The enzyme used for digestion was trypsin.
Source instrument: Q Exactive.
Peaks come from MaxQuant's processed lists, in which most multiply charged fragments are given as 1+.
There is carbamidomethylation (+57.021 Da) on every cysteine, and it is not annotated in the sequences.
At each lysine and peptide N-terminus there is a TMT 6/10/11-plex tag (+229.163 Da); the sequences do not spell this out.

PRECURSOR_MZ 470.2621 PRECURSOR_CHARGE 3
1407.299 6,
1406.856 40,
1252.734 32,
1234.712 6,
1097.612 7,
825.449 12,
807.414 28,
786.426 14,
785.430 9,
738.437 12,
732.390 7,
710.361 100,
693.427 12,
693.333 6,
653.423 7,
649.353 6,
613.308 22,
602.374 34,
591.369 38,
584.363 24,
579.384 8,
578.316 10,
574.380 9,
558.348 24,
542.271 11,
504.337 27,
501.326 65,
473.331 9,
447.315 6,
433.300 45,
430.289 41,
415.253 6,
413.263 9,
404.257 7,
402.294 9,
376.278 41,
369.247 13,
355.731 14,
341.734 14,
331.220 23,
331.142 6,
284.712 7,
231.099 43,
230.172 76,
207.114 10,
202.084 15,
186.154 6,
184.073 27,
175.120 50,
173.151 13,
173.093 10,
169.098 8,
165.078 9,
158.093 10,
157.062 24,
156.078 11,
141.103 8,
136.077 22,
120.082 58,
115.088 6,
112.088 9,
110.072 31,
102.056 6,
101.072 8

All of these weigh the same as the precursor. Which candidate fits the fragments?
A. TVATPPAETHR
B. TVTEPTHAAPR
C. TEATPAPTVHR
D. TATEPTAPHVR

Option A: TVATPPAETHR. b and y ions matched in the spectrum: 11 for A, 3 for B, 3 for C and 2 for D.

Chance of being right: 99%
Peak labels:
mz,ion
102.056,imm. E
110.072,imm. H
112.088,imm. R-NH3
158.093,y_1-NH3
175.120,y_1
207.114,y_3(2+)
230.172,cleaved tag
331.220,b_1
402.294,a_2
430.289,b_2
473.331,a_3
501.326,b_3
542.271,y_4
574.380,a_4
584.363,b_4-H2O
602.374,b_4
613.308,y_5
693.333,y_6-NH3
710.361,y_6
807.414,y_7
1097.612,b_9